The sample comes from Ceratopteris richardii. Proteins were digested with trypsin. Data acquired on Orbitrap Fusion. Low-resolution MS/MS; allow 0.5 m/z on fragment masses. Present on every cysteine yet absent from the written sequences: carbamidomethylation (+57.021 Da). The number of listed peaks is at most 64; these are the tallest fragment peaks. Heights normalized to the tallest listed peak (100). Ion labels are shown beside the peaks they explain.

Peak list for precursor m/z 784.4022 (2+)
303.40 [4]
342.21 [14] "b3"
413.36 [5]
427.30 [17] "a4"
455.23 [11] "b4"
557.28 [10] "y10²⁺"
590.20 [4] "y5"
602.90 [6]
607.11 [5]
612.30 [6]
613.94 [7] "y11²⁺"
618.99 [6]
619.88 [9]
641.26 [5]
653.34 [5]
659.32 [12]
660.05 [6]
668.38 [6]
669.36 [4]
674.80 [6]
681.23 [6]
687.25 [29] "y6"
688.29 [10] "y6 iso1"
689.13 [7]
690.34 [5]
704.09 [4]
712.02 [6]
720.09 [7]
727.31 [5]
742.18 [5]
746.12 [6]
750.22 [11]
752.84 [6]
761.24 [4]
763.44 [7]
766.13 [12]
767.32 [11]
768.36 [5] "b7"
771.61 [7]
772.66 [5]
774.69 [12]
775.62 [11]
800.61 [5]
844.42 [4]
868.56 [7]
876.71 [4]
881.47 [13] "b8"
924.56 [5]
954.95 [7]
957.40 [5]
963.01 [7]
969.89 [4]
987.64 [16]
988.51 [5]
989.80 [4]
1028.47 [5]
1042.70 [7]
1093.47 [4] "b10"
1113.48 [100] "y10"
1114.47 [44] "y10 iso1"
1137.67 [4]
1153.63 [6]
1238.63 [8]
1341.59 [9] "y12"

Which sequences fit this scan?
1. LLDIPDTLPDGENR - 0.99

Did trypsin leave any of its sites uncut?
None.